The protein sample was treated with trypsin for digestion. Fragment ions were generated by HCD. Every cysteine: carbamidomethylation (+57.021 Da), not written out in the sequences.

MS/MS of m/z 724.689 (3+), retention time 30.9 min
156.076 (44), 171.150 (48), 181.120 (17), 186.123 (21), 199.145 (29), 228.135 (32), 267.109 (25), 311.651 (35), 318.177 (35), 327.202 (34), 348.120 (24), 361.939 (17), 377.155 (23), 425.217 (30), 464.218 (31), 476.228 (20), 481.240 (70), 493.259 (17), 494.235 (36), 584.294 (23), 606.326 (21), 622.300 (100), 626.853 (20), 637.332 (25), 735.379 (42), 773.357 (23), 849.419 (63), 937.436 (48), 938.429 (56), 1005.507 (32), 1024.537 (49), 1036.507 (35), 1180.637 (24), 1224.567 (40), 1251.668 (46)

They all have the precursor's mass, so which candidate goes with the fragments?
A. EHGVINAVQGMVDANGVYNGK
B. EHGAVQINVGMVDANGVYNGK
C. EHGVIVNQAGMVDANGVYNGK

Answer: B
For the b and y ions, the match counts are 8 for A, 14 for B and 8 for C.

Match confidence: near certain
Assigned peaks:
318.177: y3
481.240: y4
637.332: y6
937.436: y9
1036.507: y10
1224.567: y12
267.109: b2
494.235: b5
622.300: b6
311.651: b6++
735.379: b7
849.419: b8
425.217: b8++
1005.507: b10
186.123: y2-H2O
464.218: y4-NH3
377.155: b4-H2O
476.228: b5-H2O
228.135: internal-VQ
327.202: internal-INV